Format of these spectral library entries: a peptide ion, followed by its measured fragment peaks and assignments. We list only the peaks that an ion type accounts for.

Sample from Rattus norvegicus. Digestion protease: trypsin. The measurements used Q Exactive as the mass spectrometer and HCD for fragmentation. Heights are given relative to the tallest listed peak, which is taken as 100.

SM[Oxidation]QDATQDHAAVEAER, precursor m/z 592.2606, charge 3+
171.077 / 63 b2-CH4SO+
175.119 / 100 y1+
235.074 / 74 b2+
304.162 / 23 y2+
375.199 / 33 y3+
504.239 / 31 y4+
603.301 / 19 y5+
674.343 / 80 y6+
745.382 / 53 y7+
761.836 / 23 y14-H2O++
882.434 / 34 y8+
997.461 / 37 y9+
Probability correct: 99%

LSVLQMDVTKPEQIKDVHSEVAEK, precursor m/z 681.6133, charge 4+
147.113 / 37 y1+
173.128 / 52 a2+
183.113 / 17 b2-H2O+
201.124 / 88 b2+
258.145 / 23 y2-H2O+
282.181 / 100 b3-H2O+
300.155 / 26 y8+++
300.192 / 39 b3+
341.218 / 27 internal VLQ
347.191 / 18 y3+
446.260 / 15 y4+
662.335 / 42 y6+
799.401 / 31 y7+
804.910 / 34 y14++
808.751 / 30 y21+++
868.951 / 14 y15++
869.458 / 17 y15++ isotope
870.786 / 15 y23+++
898.457 / 16 y8+
919.485 / 22 y16++
1013.486 / 31 y9+
1026.525 / 35 y18++
1092.050 / 45 y19++
1141.570 / 18 y10+
1608.819 / 26 y14+
Probability correct: 99%

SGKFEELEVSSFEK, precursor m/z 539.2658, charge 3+
147.113 / 25 y1+
258.145 / 25 y2-H2O+
276.159 / 19 y2+
406.164 / 13 internal FEE
423.223 / 24 y3+
510.255 / 32 y4+
531.254 / 9 b5-H2O+
532.237 / 10 b5-NH3+
549.273 / 18 b5+
597.286 / 100 y5+
660.290 / 12 b6-H2O+
661.279 / 10 b6-NH3+
678.305 / 63 b6+
696.353 / 70 y6+
773.379 / 16 b7-H2O+
791.396 / 22 b7+
807.383 / 17 y7-H2O+
825.400 / 41 y7+
920.435 / 20 b8+
Probability correct: 99%

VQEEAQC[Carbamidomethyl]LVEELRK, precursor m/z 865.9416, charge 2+
147.113 / 11 y1+
200.139 / 7 a2+
211.108 / 33 b2-NH3+
213.161 / 6 internal LV
228.134 / 100 b2+
258.109 / 14 internal QE
303.213 / 19 y2+
357.177 / 35 b3+
387.151 / 10 internal QEE
416.298 / 27 y3+
486.218 / 19 b4+
545.339 / 21 y4+
557.252 / 9 b5+
674.384 / 44 y5+
685.315 / 10 b6+
773.448 / 28 y6+
886.538 / 34 y7+
1029.522 / 8 y8-NH3+
1046.569 / 55 y8+
1157.587 / 12 y9-NH3+
1174.620 / 45 y9+
1245.657 / 57 y10+
1374.708 / 38 y11+
1486.726 / 11 y12-NH3+
1503.746 / 77 y12+
Probability correct: 99%

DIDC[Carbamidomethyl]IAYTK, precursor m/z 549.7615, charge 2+
147.112 / 21 y1+
201.124 / 100 a2+
229.118 / 13 b2+
248.161 / 11 y2+
344.143 / 5 b3+
389.147 / 8 internal IDC[Carbamidomethyl]
411.223 / 6 y3+
482.258 / 12 y4+
595.342 / 5 y5+
755.368 / 10 y6+
870.404 / 34 y7+
Probability correct: 99%

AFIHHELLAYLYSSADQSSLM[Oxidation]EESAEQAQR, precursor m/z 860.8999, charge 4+
175.119 / 72 y1+
199.181 / 32 internal LL-CO
200.104 / 20 internal QA
201.124 / 19 internal SL
216.098 / 15 internal QS
227.176 / 19 internal LL
244.093 / 19 internal DQ
277.085 / 29 internal M[Oxidation]E
303.178 / 34 y2+
315.130 / 48 internal ADQ
329.146 / 19 internal AEQ
374.215 / 36 y3+
481.270 / 20 b8++
502.269 / 53 y4+
516.783 / 47 b9++
598.317 / 37 b10++
631.318 / 57 y5+
702.347 / 58 y6+
735.355 / 24 b6+
736.382 / 18 b12++
789.389 / 100 y7+
848.455 / 21 b7+
918.422 / 66 y8+
961.516 / 35 b8+
1032.561 / 98 b9+
1047.471 / 96 y9+
1130.503 / 21 y10-CH4SO+
1194.504 / 37 y10+
1195.614 / 76 b10+
1307.579 / 21 y11+
1308.691 / 22 b11+
1481.643 / 25 y13+
Probability correct: 90%